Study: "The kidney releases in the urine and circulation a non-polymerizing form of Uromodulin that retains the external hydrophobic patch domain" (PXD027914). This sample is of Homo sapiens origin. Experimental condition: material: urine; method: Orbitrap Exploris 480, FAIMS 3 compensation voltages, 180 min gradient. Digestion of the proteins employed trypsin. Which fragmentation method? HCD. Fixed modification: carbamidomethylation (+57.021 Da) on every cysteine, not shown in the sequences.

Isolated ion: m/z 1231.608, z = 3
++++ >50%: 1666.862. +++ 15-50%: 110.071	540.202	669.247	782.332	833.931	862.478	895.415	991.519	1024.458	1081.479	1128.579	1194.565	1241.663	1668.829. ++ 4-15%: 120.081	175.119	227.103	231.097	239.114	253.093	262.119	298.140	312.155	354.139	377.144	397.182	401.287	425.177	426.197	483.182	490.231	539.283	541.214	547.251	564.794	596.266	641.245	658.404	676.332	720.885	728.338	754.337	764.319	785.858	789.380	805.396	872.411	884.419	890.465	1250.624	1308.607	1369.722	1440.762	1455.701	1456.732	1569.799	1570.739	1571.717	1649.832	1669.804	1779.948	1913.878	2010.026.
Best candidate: ADTHDEILEGLNFN(+0.98)LTEIPEAQIHEGFQELLR 95%
Bond coverage: 23 of 31; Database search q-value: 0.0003; From protein: Alpha-1-antitrypsin (SERPINA1, P01009); Order taken from the database: A1-H4, T16-E17, G26-E29
Peak labels: immonium H at 110.071, immonium F at 120.081, y_1 at 175.119, internal PE at 227.103, internal TE at 231.097, internal TH at 239.114, internal HD at 253.093, internal NF at 262.119, internal PEA at 298.140, internal DTH at 354.139, internal NFN(+0.98) at 377.144, a_4 at 397.182, y_3 at 401.287, b_4 at 425.177, internal PEAQ at 426.197, internal THDE at 483.182, internal LNFN(+0.98) at 490.231, internal PEAQI at 539.283, b_5 at 540.202, y_9++ at 564.794, b_6 at 669.247, y_12++ at 720.885, b_13++ at 728.338, a_7 at 754.337, b_7-H2O at 764.319, b_7 at 782.332, b_14++ at 785.858, y_14++ at 833.931, y_7 at 862.478, y_15++ at 890.465, b_8 at 895.415, y_8 at 991.519, b_9 at 1024.458, b_10 at 1081.479, y_9 at 1128.579, b_11 at 1194.565, y_10 at 1241.663, b_12 at 1308.607, y_11 at 1369.722, y_12 at 1440.762, y_13 at 1569.799, y_14-NH3 at 1649.832, y_14 at 1666.862, y_15 at 1779.948, b_17 at 1913.878, y_17 at 2010.026